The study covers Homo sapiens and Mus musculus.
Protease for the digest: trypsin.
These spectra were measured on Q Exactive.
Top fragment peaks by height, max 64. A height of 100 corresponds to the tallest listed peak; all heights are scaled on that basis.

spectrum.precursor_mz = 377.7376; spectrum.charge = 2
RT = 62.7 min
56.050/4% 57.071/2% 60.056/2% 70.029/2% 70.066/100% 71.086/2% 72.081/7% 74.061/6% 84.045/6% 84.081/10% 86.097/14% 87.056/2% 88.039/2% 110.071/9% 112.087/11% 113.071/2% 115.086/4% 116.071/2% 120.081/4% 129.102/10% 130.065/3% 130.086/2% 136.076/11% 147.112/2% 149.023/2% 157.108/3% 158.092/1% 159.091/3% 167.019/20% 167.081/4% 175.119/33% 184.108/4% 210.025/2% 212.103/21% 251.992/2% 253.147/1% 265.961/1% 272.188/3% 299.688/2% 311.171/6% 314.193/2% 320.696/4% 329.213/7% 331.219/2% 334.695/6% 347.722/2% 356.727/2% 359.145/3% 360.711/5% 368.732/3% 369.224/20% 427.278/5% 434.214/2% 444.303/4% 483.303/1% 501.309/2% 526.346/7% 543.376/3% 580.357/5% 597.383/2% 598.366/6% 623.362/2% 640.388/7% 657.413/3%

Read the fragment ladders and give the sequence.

With m/z 377.7376 and charge 2+, the precursor has a neutral mass of 753.461 Da.

y ions, from the C-terminus, starting at water plus a proton (19.018):
y1 175.119: +156.101 = R
y2 331.219: +156.100 = R
y3 444.303: +113.084 = L/I
y4 543.376: +99.073 = V
y 657.413: +114.037 = possibly N, or G + G
How far from the last y ion to MH+? 97.05 = P

Stepping through the b ions from the N-terminus, beginning from a proton (1.007):
b 212.103: +211.096 = tentatively N + P, order unknown
b 311.171: +99.068 = V
b 580.357: +269.186 = tentatively L/I + R, order unknown
Remainder from the last b ion to MH+ minus water: 156.10 = R

What the steps support is P[114.037]VLRR; they leave the rest open. Each L may be isoleucine.

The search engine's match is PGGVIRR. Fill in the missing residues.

114.037: GG, 114.043 by calculation
Calculated mass 753.461 Da; observed 753.461 Da.

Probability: 95%
Peak assignments: 175.119 y1, 331.219 y2, 444.303 y3, 543.376 y4, 272.188 y4^2, 657.413 y6, 329.213 y6^2, 212.103 b3, 311.171 b4, 580.357 b6, 157.108 y1-H2O, 158.092 y1-NH3, 314.193 y2-NH3, 427.278 y3-NH3, 526.346 y4-NH3, 640.388 y6-NH3, 320.696 y6-NH3^2, 184.108 a3, 368.732 precursor-H2O^2, 369.224 precursor-NH3^2, 70.066 immonium P, 72.081 immonium V, 86.097 immonium L/I, 112.087 immonium R-NH3